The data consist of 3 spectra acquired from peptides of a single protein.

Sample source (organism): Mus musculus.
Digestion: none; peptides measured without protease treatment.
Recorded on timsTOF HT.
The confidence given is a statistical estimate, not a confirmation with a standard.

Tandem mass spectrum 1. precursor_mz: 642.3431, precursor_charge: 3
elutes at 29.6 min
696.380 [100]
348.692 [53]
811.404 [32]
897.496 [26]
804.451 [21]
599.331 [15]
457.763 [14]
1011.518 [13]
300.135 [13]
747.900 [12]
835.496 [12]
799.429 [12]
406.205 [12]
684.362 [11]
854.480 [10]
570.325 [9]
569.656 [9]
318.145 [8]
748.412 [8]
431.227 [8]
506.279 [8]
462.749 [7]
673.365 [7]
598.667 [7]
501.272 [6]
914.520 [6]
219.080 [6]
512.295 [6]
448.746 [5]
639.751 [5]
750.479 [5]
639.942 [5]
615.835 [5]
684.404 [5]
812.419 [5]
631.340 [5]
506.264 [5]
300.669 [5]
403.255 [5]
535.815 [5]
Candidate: MSVLKNLQSLDPSHRIS
ID confidence: 99%
Peak identities: b(2) = 219.080, b(3)-H2O = 300.135, b(3) = 318.145, y(6)^2+ = 348.692, y(7)^2+ = 406.205, b(4) = 431.227, b(8)^2+ = 457.763, y(8)^2+ = 462.749, b(9)^2+ = 501.272, y(9)^2+ = 506.264, y(4) = 512.295, y(15)^3+ = 569.656, y(16)^3+ = 598.667, y(5) = 599.331, b(6) = 673.365, y(6) = 696.380, y(13)^2+ = 747.900, y(14)^2+ = 804.451, y(7) = 811.404, y(16)^2+ = 897.496, b(8) = 914.520, y(9) = 1011.518

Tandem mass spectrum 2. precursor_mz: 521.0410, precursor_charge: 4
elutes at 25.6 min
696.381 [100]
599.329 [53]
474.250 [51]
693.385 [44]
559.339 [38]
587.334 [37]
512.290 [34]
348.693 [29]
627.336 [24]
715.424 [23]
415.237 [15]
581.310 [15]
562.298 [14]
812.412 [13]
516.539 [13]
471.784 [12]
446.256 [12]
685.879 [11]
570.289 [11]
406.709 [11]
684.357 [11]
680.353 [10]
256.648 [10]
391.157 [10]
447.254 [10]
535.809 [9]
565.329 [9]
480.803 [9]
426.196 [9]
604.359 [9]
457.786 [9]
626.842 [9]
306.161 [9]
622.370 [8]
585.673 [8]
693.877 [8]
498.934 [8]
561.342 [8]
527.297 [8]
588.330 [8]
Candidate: RMSVLKNLQSLDPSHRIS
ID confidence: 99%
Peak identities: y(4)^2+ = 256.648, y(6)^2+ = 348.693, b(7)^2+ = 415.237, a(4) = 446.256, b(8)^2+ = 471.784, b(4) = 474.250, y(13)^3+ = 498.934, y(4) = 512.290, prec-H2O^4+ = 516.539, b(9)-NH3^2+ = 527.297, b(9)^2+ = 535.809, a(5) = 559.339, y(10)^2+ = 570.289, y(5)-H2O = 581.310, b(5) = 587.334, y(5) = 599.329, y(11)^2+ = 626.842, b(12)^2+ = 693.385, y(6) = 696.381, b(6) = 715.424

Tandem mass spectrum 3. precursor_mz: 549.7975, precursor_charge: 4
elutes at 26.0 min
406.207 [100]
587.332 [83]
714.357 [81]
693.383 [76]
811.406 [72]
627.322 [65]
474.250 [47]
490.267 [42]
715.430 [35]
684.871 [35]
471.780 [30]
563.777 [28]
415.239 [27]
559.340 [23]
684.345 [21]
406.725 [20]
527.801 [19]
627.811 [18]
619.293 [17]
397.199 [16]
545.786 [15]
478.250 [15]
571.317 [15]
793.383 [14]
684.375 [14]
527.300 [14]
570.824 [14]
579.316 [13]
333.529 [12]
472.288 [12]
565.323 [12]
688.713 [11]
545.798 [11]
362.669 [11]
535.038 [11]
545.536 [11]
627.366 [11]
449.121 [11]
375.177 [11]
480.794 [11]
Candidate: RMSVLKNLQSLDPSHRISD
ID confidence: 99%
Peak identities: b(3) = 375.177, y(7)-H2O^2+ = 397.199, y(7)^2+ = 406.207, b(7)-NH3^2+ = 406.725, b(7)^2+ = 415.239, b(8)^2+ = 471.780, b(4) = 474.250, int PSHR = 478.250, y(4) = 490.267, b(9)-NH3^2+ = 527.300, prec-NH3^4+ = 545.536, prec-NH3^4+ isotope = 545.786, a(5) = 559.340, y(10)^2+ = 563.777, b(10)-NH3^2+ = 570.824, b(10)^2+ = 579.316, b(5) = 587.332, y(11)-NH3^2+ = 619.293, y(5) = 627.322, b(11)-NH3^2+ = 627.366, y(11)^2+ = 627.811, y(12)^2+ = 684.345, b(12)-H2O^2+ = 684.375, b(12)-NH3^2+ = 684.871, b(12)^2+ = 693.383, y(6) = 714.357, b(6) = 715.430, y(7)-H2O = 793.383, y(7) = 811.406

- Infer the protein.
  Cholecystokinin (Cck, P09240).

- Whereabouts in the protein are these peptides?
  RMSVLKNLQSLDPSHRIS (76-93), RMSVLKNLQSLDPSHRISD (76-94), MSVLKNLQSLDPSHRIS (77-93).

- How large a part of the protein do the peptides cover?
  Together they cover 19 out of 115 residues (17%).